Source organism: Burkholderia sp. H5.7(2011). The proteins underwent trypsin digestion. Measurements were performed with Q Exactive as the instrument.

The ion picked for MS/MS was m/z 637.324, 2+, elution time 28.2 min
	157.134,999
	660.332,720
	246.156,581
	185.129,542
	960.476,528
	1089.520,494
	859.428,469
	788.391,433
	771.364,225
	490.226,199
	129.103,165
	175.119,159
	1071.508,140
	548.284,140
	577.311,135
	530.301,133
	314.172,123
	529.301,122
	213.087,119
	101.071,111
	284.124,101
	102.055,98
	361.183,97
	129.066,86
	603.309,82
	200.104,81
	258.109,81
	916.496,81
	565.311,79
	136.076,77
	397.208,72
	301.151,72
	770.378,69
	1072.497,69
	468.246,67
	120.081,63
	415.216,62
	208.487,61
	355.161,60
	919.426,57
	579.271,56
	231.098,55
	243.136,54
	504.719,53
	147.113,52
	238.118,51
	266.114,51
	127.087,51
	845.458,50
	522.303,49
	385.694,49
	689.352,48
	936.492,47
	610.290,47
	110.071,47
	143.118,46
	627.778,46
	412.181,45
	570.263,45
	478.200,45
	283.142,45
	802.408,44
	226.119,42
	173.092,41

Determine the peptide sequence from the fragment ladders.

At charge 2+, a precursor m/z of 637.324 gives a neutral mass of 1272.633 Da.

y series, C-terminal residue first, counted from water plus a proton (19.018):
y1 175.119: +156.101 = R
y2 246.156: +71.037 = A
y3 361.183: +115.027 = D
y4 490.226: +129.043 = E
y5 603.309: +113.083 = L/I
y6 660.332: +57.023 = G
y7 788.391: +128.059 = Q
y8 859.428: +71.037 = A
y9 960.476: +101.048 = T
y10 1089.520: +129.044 = E
Subtracting the last y ion from MH+: 184.12 = a gap consistent with A + L/I

With a proton (1.007) as the starting point, the b ladder from the N-terminus reads:
b2 185.129: +184.122 = a gap consistent with A + L/I
b3 314.172: +129.043 = E
b4 415.216: +101.044 = T

What the steps support is <gap 184.122>ETAQGLEDAR; they leave the rest open. Leu and Ile weigh the same, so both are written L.

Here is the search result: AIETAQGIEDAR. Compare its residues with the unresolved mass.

- AI: calculated 184.121, observed 184.122
Its calculated mass is 1272.631 Da, and the precursor gives 1272.633.

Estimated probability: 0.99
Fragment assignments: y1 +R 175.119, y2 +A 246.156, y3 +D 361.183, y4 +E 490.226, y5 +I 603.309, y6 +G 660.332, y7 +Q 788.391, y8 +A 859.428, y9 +T 960.476, y10 +E 1089.520, b2 +AI 185.129, b3 +E 314.172, b4 +T 415.216, y7-H2O 770.378, y7-NH3 771.364, y7-H2O^2+ 385.694, y10-H2O 1071.508, y10-NH3 1072.497, b4-H2O 397.208, b5-H2O 468.246, a2 157.134, int TA 173.092, int AQ 200.104, int ET-H2O 213.087, int ET 231.098, int IE 243.136, int TAQ-H2O 283.142, int TAQ 301.151, imm(Q) 101.071, imm(E) 102.055